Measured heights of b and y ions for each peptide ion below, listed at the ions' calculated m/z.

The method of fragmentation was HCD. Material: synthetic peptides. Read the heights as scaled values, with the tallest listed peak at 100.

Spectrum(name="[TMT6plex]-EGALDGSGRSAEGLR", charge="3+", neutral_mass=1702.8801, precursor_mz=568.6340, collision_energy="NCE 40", peak_list=[
    (175.119,51,"y1"),
    (288.203,2,"y2"),
    (345.224,28,"y3"),
    (359.213,12,"b1"),
    (394.722,1,"y7++"),
    (416.234,12,"b2"),
    (423.233,2,"y8++"),
    (466.749,1,"y9++"),
    (474.267,8,"y4"),
    (487.271,45,"b3"),
    (495.260,100,"y10++"),
    (536.783,6,"b9++"),
    (545.304,11,"y5"),
    (552.773,2,"y11++"),
    (580.299,2,"b10++"),
    (600.355,19,"b4"),
    (609.315,2,"y12++"),
    (615.817,3,"b11++"),
    (632.336,31,"y6"),
    (644.834,2,"y13++"),
    (673.345,15,"y14++"),
    (680.339,14,"b12++"),
    (708.849,24,"b13++"),
    (715.382,47,"b5"),
    (765.391,10,"b14++"),
    (772.404,10,"b6"),
    (859.436,3,"b7"),
    (916.457,5,"b8"),
    (989.512,1,"y10"),
    (1345.682,2,"y14")
])

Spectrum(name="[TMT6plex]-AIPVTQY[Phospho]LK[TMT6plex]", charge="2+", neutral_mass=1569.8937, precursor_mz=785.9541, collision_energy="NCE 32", peak_list=[
    (301.207,50,"b1"),
    (376.276,17,"y1"),
    (414.291,100,"b2"),
    (481.251,2,"y5++"),
    (489.360,5,"y2"),
    (511.344,2,"b3"),
    (579.312,8,"y7++"),
    (610.413,10,"b4"),
    (635.854,3,"y8++"),
    (711.460,3,"b5"),
    (732.389,5,"y3"),
    (839.519,2,"b6"),
    (860.448,1,"y4"),
    (961.496,9,"y5"),
    (1082.548,1,"b7"),
    (1157.617,39,"y7"),
    (1195.633,1,"b8"),
    (1270.701,4,"y8")
])

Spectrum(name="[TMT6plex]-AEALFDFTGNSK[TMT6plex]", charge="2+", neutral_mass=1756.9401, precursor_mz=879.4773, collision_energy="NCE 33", peak_list=[
    (301.207,39,"b1"),
    (376.276,29,"y1"),
    (430.250,75,"b2"),
    (463.308,29,"y2"),
    (501.287,72,"b3"),
    (577.351,14,"y3"),
    (614.371,70,"b4"),
    (634.372,38,"y4"),
    (735.420,34,"y5"),
    (761.440,31,"b5"),
    (876.466,100,"b6"),
    (882.488,83,"y6"),
    (997.515,36,"y7"),
    (1023.535,14,"b7"),
    (1124.583,10,"b8"),
    (1144.584,36,"y8"),
    (1181.604,4,"b9"),
    (1257.668,14,"y9"),
    (1295.647,6,"b10"),
    (1328.705,13,"y10"),
    (1382.679,3,"b11"),
    (1457.747,7,"y11")
])

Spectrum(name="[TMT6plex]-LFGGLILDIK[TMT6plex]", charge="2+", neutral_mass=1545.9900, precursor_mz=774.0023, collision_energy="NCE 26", peak_list=[
    (343.254,25,"b1"),
    (489.360,100,"y2"),
    (717.471,25,"y4"),
    (830.555,25,"y5"),
    (1058.645,75,"b8"),
    (1204.750,25,"y9")
])

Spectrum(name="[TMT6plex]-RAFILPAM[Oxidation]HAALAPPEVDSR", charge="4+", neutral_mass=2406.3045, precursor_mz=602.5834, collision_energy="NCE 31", peak_list=[
    (175.119,1,"y1"),
    (262.151,28,"y2"),
    (351.674,7,"y6++"),
    (377.178,1,"y3"),
    (400.201,53,"y7++"),
    (415.776,4,"b5++"),
    (428.248,49,"b9+++"),
    (435.719,1,"y8++"),
    (451.927,70,"b10+++"),
    (475.606,100,"b11+++"),
    (499.821,14,"b7++"),
    (513.301,29,"b12+++"),
    (536.980,14,"b13+++"),
    (573.339,42,"b8++"),
    (605.289,3,"y5"),
    (641.868,13,"b9++"),
    (677.387,11,"b10++"),
    (702.342,29,"y6"),
    (712.905,21,"b11++"),
    (717.461,1,"b4"),
    (769.447,15,"b12++"),
    (799.394,86,"y7"),
    (804.966,19,"b13++"),
    (830.545,4,"b5"),
    (870.432,28,"y8"),
    (983.516,19,"y9"),
    (1054.553,29,"y10"),
    (1125.590,5,"y11"),
    (1145.670,2,"b8")
])

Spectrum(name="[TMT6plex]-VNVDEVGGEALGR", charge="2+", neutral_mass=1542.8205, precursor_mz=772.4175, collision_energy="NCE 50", peak_list=[
    (175.119,100,"y1"),
    (232.140,32,"y2"),
    (329.239,78,"b1"),
    (345.224,14,"y3"),
    (416.262,32,"y4"),
    (443.282,65,"b2"),
    (542.350,17,"b3"),
    (545.304,2,"y5"),
    (602.326,3,"y6"),
    (657.377,59,"b4"),
    (659.347,6,"y7"),
    (758.416,22,"y8"),
    (786.419,39,"b5"),
    (885.488,4,"b6"),
    (887.458,10,"y9"),
    (942.509,4,"b7"),
    (999.531,3,"b8"),
    (1002.485,2,"y10"),
    (1101.553,1,"y11")
])

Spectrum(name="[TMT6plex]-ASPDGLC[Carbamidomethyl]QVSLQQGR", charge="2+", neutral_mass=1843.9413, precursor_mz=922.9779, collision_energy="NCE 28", peak_list=[
    (175.119,8,"y1"),
    (232.140,4,"y2"),
    (301.207,35,"b1"),
    (360.199,5,"y3"),
    (388.239,55,"b2"),
    (488.258,7,"y4"),
    (600.319,100,"b4"),
    (601.342,19,"y5"),
    (657.341,4,"b5"),
    (688.374,18,"y6"),
    (729.362,8,"y13++"),
    (770.425,14,"b6"),
    (772.878,8,"y14++"),
    (787.442,6,"y7"),
    (915.501,10,"y8"),
    (930.455,7,"b7"),
    (1058.514,6,"b8"),
    (1075.531,10,"y9"),
    (1157.582,9,"b9"),
    (1188.615,3,"y10"),
    (1244.614,4,"b10"),
    (1245.637,53,"y11"),
    (1457.717,20,"y13"),
    (1485.757,3,"b12"),
    (1544.749,9,"y14")
])

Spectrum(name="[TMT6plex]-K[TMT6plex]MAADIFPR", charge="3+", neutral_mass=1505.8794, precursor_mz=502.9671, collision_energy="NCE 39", peak_list=[
    (175.119,10,"y1"),
    (272.172,9,"y2"),
    (294.218,7,"b1++"),
    (359.738,6,"b2++"),
    (395.257,7,"b3++"),
    (419.240,3,"y3"),
    (430.775,4,"b4++"),
    (488.289,100,"b5++"),
    (532.324,33,"y4"),
    (544.831,18,"b6++"),
    (618.365,6,"b7++"),
    (647.351,2,"y5"),
    (666.891,1,"b8++"),
    (718.388,3,"y6"),
    (789.425,2,"y7"),
    (920.466,3,"y8"),
    (975.570,2,"b5")
])

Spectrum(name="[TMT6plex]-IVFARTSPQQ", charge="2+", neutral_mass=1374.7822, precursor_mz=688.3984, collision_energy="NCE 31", peak_list=[
    (147.076,7,"y1"),
    (275.135,3,"y2"),
    (343.254,100,"b1"),
    (372.188,47,"y3"),
    (408.768,17,"b5++"),
    (442.323,39,"b2"),
    (459.220,5,"y4"),
    (459.292,11,"b6++"),
    (502.808,22,"b7++"),
    (551.335,4,"b8++"),
    (589.391,14,"b3"),
    (615.364,46,"b9++"),
    (660.428,10,"b4"),
    (716.369,5,"y6"),
    (787.406,11,"y7"),
    (816.529,2,"b5"),
    (934.474,27,"y8"),
    (1004.609,7,"b7"),
    (1033.542,62,"y9")
])

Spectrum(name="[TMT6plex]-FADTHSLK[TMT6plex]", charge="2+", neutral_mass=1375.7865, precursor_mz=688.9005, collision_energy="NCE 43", peak_list=[
    (357.229,2,"y4++"),
    (376.276,56,"y1"),
    (377.239,41,"b1"),
    (448.276,20,"b2"),
    (489.360,29,"y2"),
    (500.785,2,"y7++"),
    (563.303,100,"b3"),
    (576.392,45,"y3"),
    (664.350,26,"b4"),
    (713.451,16,"y4"),
    (801.409,17,"b5"),
    (814.498,17,"y5"),
    (888.441,12,"b6"),
    (929.525,4,"y6"),
    (1000.562,4,"y7"),
    (1001.525,4,"b7")
])

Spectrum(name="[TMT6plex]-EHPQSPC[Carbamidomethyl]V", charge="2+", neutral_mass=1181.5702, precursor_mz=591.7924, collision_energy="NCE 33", peak_list=[
    (278.117,32,"y2"),
    (359.213,11,"b1"),
    (361.195,15,"b4++"),
    (375.170,100,"y3"),
    (404.711,26,"b5++"),
    (453.238,5,"b6++"),
    (462.202,26,"y4"),
    (496.272,90,"b2"),
    (533.253,23,"b7++"),
    (593.324,15,"b3"),
    (687.313,16,"y6"),
    (721.383,43,"b4"),
    (808.415,49,"b5")
])

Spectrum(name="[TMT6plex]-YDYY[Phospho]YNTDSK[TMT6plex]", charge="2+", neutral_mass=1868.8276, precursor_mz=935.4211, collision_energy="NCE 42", peak_list=[
    (376.276,21,"y1"),
    (393.234,25,"b1"),
    (463.308,65,"y2"),
    (508.260,100,"b2"),
    (578.335,10,"y3"),
    (671.324,25,"b3"),
    (679.382,8,"y4"),
    (793.425,8,"y5"),
    (914.353,10,"b4"),
    (956.489,6,"y6"),
    (1077.417,2,"b5"),
    (1191.460,2,"b6"),
    (1362.582,1,"y8"),
    (1407.534,2,"b8")
])

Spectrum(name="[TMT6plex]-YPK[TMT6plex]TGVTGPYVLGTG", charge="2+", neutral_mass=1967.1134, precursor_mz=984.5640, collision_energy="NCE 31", peak_list=[
    (177.087,4,"y2"),
    (234.108,3,"y3"),
    (347.193,2,"y4"),
    (393.234,28,"b1"),
    (446.261,2,"y5"),
    (603.368,15,"b7++"),
    (631.879,25,"b8++"),
    (680.405,7,"b9++"),
    (706.377,2,"y7"),
    (739.924,2,"y13++"),
    (761.937,100,"b10++"),
    (763.398,1,"y8"),
    (811.471,95,"b11++"),
    (847.544,2,"b3"),
    (868.013,37,"b12++"),
    (896.524,18,"b13++"),
    (947.048,6,"b14++"),
    (948.592,1,"b4"),
    (1005.613,1,"b5"),
    (1104.682,5,"b6"),
    (1205.729,3,"b7"),
    (1262.751,3,"b8"),
    (1522.867,1,"b10"),
    (1575.894,1,"y14")
])

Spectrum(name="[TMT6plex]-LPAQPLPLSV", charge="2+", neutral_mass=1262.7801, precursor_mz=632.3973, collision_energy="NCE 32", peak_list=[
    (118.086,1,"y1"),
    (205.118,14,"y2"),
    (318.202,4,"y3"),
    (343.254,21,"b1"),
    (415.255,58,"y4"),
    (440.307,1,"b2"),
    (511.344,12,"b3"),
    (625.392,4,"y6"),
    (639.403,100,"b4"),
    (736.456,8,"b5"),
    (849.540,85,"b6"),
    (1059.676,4,"b8")
])